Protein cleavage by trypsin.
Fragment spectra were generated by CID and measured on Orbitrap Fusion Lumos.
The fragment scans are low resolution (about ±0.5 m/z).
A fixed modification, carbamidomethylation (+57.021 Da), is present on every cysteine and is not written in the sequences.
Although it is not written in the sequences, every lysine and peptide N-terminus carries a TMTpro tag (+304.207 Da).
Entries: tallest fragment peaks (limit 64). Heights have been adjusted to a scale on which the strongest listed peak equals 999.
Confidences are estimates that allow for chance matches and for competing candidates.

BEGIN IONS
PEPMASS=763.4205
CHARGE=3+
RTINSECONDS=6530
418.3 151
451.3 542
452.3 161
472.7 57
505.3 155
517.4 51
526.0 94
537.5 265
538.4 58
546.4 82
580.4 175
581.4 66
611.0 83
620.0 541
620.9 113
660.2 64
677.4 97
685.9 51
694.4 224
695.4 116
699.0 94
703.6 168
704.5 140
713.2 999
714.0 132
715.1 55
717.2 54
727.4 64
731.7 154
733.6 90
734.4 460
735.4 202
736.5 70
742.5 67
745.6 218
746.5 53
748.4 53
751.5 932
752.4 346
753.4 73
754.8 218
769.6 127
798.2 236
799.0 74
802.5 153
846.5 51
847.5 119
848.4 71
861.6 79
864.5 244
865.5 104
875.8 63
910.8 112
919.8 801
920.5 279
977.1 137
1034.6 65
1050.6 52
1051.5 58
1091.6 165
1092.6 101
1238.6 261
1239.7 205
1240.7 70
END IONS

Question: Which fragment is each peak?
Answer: 451.3: y1 +K | 580.4: y2 +E | 694.4: y3 +N | 751.5: y4 +G | 864.5: y5 +L | 1050.6: y6 +W | 526.0: y6^2+ | 418.3: b1 +L | 505.3: b2 +S | 861.6: b6 | 1091.6: b8 +TE | 546.4: b8^2+ | 1238.6: b9 +F | 620.0: b9^2+ | 713.2: b10^2+ +W | 769.6: b11^2+ +L | 798.2: b12^2+ +G | 919.8: b14^2+ +NE | 677.4: y3-NH3 | 734.4: y4-NH3 | 847.5: y5-NH3 | 742.5: b5-H2O | 537.5: b8-H2O^2+ | 611.0: b9-H2O^2+ | 452.3: y1 13C | 581.4: y2 13C | 695.4: y3 13C | 735.4: y4-NH3 13C | 752.4: y4 13C | 848.4: y5-NH3 13C | 865.5: y5 13C | 1092.6: b8 13C | 1239.7: b9 13C

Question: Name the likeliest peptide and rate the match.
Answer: LSPTGTTEFWLGNEK, probability 99%